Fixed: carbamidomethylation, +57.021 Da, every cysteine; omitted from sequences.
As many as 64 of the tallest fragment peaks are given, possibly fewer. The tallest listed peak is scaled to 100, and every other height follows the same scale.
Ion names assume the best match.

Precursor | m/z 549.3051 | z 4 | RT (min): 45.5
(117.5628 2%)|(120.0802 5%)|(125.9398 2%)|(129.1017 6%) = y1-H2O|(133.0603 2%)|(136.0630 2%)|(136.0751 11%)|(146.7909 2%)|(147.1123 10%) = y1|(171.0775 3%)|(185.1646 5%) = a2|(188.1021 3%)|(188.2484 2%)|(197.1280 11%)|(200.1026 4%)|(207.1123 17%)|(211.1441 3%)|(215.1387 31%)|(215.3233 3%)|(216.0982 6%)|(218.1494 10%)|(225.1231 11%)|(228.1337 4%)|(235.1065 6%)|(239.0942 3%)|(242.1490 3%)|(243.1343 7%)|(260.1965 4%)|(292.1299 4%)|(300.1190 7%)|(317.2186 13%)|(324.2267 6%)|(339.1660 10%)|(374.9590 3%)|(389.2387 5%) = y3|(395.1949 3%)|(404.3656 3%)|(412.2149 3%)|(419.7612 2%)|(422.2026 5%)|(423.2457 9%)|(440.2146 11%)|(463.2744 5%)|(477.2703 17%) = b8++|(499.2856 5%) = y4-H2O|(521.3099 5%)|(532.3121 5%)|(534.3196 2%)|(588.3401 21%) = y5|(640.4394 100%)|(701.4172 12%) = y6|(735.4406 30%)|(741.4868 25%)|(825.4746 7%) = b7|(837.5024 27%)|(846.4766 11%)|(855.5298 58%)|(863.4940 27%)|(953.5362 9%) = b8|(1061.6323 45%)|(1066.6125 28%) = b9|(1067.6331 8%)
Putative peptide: IVHHPQIQIPSDQIAQLEK
Chance of being right: 90%
Alternatives: n/a
PTMs: none; Chemical formula: C98H160N28O29; Intensity explained: 17%; Cleavages seen: 7 of 18; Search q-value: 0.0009

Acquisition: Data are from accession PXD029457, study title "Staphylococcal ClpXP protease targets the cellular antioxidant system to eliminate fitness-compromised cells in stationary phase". This one is from Staphylococcus aureus. The proteins had been digested by trypsin. Measured on Orbitrap Fusion Lumos.